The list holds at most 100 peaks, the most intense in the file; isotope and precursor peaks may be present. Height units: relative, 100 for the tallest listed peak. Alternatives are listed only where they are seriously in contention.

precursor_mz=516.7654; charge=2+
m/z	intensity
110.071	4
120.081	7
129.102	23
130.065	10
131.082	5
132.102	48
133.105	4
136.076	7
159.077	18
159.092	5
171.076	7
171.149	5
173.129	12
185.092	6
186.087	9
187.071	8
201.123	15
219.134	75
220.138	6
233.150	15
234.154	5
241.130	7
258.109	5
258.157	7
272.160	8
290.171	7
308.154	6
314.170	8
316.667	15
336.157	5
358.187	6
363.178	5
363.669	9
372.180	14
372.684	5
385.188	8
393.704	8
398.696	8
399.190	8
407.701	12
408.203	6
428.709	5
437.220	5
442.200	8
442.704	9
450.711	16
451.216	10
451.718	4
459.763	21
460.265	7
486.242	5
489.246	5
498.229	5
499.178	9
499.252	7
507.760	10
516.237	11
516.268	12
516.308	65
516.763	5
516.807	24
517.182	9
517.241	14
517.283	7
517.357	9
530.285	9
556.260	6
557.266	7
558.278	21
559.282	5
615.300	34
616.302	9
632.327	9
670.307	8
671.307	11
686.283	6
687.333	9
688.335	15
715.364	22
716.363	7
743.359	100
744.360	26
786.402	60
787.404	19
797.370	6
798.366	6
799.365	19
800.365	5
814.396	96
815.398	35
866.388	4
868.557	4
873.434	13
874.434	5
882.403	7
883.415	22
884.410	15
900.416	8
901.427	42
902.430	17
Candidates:
1. TRNWGQASL (prob. 99%)
Mods: none
Calculated mass: 1031.5148 Da
Matched intensity: 61%
Protein: Macrophage mannose receptor 1 (MRC1, P22897)
Measured neutral mass: 1031.516 Da
Residues whose order the peaks leave open: T1-R2, N3-W4
Fragment assignments: AS-28 internal 131.082, y1 132.102, y1 isotope 133.105, AS internal 159.077, imm W 159.092, GQ internal 186.087, y2-18 201.123, y2 219.134, y2 isotope 220.138, b2-17 241.130, b2 258.157, y3-18 272.160, y3 290.171, b5^2+ 308.154, b6-18^2+ 363.178, b6-17^2+ 363.669, b6^2+ 372.180, b6^2+ isotope 372.684, b7-18^2+ 398.696, b7-17^2+ 399.190, b7^2+ 407.701, b7^2+ isotope 408.203, b8-17^2+ 442.704, p-18^2+ 507.760, p^2+ 516.763, a4 530.285, b4 558.278, b4 isotope 559.282, b5 615.300, b5 isotope 616.302, a6 715.364, a6 isotope 716.363, b6 743.359, b6 isotope 744.360, a7 786.402, a7 isotope 787.404, b7-17 797.370, b7-17 isotope 798.366, b7 814.396, b7 isotope 815.398, a8 873.434, a8 isotope 874.434, b8-18 883.415, b8 901.427, b8 isotope 902.430

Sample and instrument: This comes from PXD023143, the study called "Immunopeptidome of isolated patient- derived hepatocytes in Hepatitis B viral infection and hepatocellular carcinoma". This sample is of Homo sapiens origin. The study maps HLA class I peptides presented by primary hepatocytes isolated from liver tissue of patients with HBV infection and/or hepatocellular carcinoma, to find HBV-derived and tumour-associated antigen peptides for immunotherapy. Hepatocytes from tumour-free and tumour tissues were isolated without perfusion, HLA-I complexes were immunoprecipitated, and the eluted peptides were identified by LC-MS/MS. Sample details: extract: HLA-I bound peptides (immunoprecipitation). The peptides under study were measured in the absence of a protease digestion step. Spectra from Orbitrap Fusion Lumos, fragmentation method HCD.